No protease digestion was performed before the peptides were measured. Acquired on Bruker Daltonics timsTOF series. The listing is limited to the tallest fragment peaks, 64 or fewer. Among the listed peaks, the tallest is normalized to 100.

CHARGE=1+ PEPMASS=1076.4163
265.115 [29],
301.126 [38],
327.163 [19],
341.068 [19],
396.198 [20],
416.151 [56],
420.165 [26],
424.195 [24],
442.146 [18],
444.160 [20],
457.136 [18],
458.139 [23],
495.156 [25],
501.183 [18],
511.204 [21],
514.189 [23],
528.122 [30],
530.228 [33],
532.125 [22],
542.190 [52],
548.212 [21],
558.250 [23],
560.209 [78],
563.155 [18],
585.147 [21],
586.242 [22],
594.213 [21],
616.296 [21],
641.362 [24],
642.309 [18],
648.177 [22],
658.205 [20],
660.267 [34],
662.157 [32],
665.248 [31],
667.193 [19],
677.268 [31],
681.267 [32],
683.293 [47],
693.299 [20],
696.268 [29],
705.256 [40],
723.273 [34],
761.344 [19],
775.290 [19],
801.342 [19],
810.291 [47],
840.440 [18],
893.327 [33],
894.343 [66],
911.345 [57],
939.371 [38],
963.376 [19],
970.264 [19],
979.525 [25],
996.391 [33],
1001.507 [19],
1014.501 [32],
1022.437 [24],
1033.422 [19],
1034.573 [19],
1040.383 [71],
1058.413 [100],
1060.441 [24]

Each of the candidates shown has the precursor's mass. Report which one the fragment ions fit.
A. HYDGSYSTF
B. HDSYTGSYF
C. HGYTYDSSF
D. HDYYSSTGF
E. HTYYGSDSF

Selected: A, HYDGSYSTF. Matching the b and y ions to the spectrum gives 7 for A, 2 for B, 2 for C, 3 for D and 2 for E.

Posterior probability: 99%
Assigned peaks: 1058.413 is parent-H2O; 560.209 is b5; 911.345 is b8; 416.151 is b3; 542.190 is b5-H2O; 810.291 is b7; 705.256 is b6-H2O; 301.126 is b2; 939.371 is y8; 723.273 is b6; 893.327 is b8-H2O; 586.242 is y5-H2O